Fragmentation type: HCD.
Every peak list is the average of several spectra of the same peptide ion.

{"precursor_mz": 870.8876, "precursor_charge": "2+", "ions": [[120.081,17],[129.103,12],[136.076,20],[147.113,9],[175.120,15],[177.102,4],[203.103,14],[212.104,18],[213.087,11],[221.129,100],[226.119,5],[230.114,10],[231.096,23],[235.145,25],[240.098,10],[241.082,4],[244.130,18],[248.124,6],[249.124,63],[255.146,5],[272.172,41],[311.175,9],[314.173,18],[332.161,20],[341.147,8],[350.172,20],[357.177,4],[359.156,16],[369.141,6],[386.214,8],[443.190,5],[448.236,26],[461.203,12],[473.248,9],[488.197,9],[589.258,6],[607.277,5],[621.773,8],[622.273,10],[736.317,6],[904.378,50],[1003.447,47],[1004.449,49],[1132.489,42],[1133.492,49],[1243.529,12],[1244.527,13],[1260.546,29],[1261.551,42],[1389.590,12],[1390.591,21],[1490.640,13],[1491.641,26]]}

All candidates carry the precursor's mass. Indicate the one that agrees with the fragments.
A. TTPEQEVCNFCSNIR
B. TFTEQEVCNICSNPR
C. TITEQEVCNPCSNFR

It's B: TFTEQEVCNICSNPR. In terms of matched b and y ions, the counts are 2 for A, 8 for B and 2 for C.

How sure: 99%
Peak labels: 120.081 is imm. F, 175.120 is y1, 221.129 is a2, 249.124 is b2, 255.146 is y2-NH3, 272.172 is y2, 332.161 is b3-H2O, 341.147 is internal TEQ-H2O, 350.172 is b3, 357.177 is internal QEV, 359.156 is internal TEQ, 386.214 is y3, 461.203 is b4-H2O, 473.248 is y4, 488.197 is internal TEQE, 589.258 is b5-H2O, 607.277 is b5, 736.317 is b6